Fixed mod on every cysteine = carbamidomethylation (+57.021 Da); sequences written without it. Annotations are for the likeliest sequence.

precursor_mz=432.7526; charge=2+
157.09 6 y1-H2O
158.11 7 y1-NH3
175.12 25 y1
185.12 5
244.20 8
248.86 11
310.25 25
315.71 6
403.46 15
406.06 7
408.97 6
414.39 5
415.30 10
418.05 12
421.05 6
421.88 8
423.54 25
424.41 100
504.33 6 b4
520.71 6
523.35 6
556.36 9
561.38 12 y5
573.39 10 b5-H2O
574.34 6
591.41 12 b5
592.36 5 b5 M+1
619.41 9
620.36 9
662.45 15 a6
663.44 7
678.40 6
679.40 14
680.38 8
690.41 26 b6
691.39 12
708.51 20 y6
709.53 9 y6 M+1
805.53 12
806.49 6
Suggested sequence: RFSLSVR - 99%
Modifications: none; Molecular formula: C38H65N13O10; Calculated monoisotopic mass: 863.4977 Da; Explained intensity: 30%; Taxon: Chlamydomonas reinhardtii; Observed mass: 863.491 Da; Residues whose order the peaks leave open: S3-L4

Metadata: Taxonomy: Chlamydomonas reinhardtii. Recorded for this sample: run type: fraction series; strain: UTEX 2337 (cell wall-less); material: whole cells; extract: nuclear extract (CelLytic PN kit); method: size exclusion fractionation (BioSep-SEC-s4000), Orbitrap Fusion; fraction: 34. Digestion protease: trypsin. Low-resolution MS/MS; allow 0.5 m/z on fragment masses.